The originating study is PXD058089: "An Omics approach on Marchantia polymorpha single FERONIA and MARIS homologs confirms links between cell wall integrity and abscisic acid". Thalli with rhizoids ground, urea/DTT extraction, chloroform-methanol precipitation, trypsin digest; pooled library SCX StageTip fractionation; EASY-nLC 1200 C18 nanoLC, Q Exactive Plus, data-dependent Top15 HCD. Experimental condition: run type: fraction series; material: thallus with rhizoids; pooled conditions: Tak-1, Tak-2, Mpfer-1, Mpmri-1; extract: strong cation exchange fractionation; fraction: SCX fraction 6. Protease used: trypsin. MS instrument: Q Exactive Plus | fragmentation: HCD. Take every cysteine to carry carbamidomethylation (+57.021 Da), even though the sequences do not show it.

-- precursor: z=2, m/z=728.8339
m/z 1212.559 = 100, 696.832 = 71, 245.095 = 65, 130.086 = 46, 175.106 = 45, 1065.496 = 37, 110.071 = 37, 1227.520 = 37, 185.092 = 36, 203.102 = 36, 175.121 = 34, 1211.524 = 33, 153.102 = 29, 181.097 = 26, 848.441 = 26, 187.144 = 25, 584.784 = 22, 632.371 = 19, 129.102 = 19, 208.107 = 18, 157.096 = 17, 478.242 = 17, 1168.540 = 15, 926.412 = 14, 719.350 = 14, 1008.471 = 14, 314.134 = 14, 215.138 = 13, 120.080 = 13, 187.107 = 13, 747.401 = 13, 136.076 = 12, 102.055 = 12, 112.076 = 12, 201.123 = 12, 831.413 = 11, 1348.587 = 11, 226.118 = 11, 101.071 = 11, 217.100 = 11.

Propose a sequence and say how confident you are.
PM(ox)FGCTDSASVLR
Estimated confidence: 95%
Competing matches: none

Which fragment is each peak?
* 1212.559 = y11
* 696.832 = precursor-CH4SO(2+)
* 245.095 = b2
* 1065.496 = y10
* 175.121 = y1
* 181.097 = b2-CH4SO
* 848.441 = y8
* 632.371 = y6
* 1008.471 = y9
* 120.080 = immonium F
* 747.401 = y7
* 831.413 = y8-NH3
* 217.100 = a2

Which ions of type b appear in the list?
b2.